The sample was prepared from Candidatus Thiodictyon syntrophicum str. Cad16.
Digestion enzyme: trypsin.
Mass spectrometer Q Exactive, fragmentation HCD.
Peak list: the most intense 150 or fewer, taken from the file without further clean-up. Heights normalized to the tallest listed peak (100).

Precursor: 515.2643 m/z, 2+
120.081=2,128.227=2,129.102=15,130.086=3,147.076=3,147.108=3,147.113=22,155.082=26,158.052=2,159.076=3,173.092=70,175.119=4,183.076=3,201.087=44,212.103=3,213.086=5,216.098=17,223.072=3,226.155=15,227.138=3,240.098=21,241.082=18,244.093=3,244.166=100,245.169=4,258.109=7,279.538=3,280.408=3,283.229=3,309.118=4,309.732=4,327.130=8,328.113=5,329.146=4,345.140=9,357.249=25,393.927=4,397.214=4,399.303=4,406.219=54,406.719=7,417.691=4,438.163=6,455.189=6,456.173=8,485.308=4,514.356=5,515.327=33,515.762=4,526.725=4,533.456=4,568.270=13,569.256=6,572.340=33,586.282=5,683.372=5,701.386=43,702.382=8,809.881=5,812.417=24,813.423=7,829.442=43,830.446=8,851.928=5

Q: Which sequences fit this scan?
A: AEQESQLPK
ID confidence: firm

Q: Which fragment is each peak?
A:
mz,ion
244.166,y2
173.092,a2
406.219,y7-H2O++
201.087,b2
829.442,y7
701.386,y6
572.340,y5
357.249,y3
812.417,y7-NH3
147.113,y1
240.098,internal-EQ-H2O
216.098,internal-SQ
226.155,y2-H2O
129.102,y1-H2O
345.140,internal-QES
327.130,internal-QES-H2O
830.446,y7 isotope
813.423,y7-NH3 isotope
406.719,y7-H2O++ isotope
258.109,internal-EQ
683.372,y6-H2O
485.308,y4
245.169,y2 isotope
329.146,b3
227.138,y2-NH3
183.076,b2-H2O
130.086,y1-NH3